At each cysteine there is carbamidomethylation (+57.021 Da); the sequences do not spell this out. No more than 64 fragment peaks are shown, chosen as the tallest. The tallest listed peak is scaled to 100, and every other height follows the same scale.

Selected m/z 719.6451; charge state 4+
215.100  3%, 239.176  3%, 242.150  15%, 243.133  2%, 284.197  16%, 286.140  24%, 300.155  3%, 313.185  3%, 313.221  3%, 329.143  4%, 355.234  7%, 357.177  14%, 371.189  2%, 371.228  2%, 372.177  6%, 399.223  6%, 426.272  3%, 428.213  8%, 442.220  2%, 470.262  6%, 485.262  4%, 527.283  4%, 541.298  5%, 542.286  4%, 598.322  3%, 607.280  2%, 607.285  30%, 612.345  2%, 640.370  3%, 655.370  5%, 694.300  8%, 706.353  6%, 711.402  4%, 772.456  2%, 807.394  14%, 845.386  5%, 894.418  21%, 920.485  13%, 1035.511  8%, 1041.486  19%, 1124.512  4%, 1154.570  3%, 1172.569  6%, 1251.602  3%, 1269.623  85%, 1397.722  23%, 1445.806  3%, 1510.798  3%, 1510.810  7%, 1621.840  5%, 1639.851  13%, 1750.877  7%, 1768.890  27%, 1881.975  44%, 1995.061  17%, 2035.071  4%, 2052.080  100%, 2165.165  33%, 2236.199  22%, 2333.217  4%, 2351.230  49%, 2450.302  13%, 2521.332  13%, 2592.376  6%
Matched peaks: 607.285 [y5]; 706.353 [y6]; 807.394 [y7]; 920.485 [y8]; 1035.511 [y9]; 1172.569 [y10]; 1269.623 [y11]; 1397.722 [y12]; 1510.798 [y13]; 1639.851 [y14]; 1768.890 [y15]; 1881.975 [y16]; 1995.061 [y17]; 2052.080 [y18]; 2165.165 [y19]; 2236.199 [y20]; 2351.230 [y21]; 2450.302 [y22]; 2521.332 [y23]; 2592.376 [y24]; 284.197 [b3]; 355.234 [b4]; 426.272 [b5]; 640.370 [b7]; 711.402 [b8]; 1154.570 [y10-18]; 1621.840 [y14-18]; 1750.877 [y15-18]; 2035.071 [y18-17]; 2333.217 [y21-18]; 242.150 [int. VAA]; 243.133 [int. LE]; 286.140 [int. AVD]; 300.155 [int. DAL]; 357.177 [int. AAVD]; 371.228 [int. EIK]; 372.177 [int. LEE]; 399.223 [int. VDAL]; 485.262 [int. LLEE]
Best candidate: AIVAAVDALGLLEEIKPHDLTVPYGDR
Match confidence: high
Chemical formula: C130H211N33O40 | Monoisotopic mass: 2874.5491 Da | Precursor error: +0.8 ppm | Matched intensity: 83% | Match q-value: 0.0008

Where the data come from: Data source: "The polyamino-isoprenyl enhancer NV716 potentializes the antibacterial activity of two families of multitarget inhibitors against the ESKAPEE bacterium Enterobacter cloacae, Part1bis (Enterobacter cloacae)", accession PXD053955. Species: Enterobacter cloacae. Experimental condition: strain: ATCC 23355; material: cell lysate; extract: streptavidin enrichment of click-labelled proteins. The protease here was trypsin. MS instrument: Q Exactive Plus. The peak lists were processed by MaxQuant, which moves fragments of known charge to their 1+ m/z.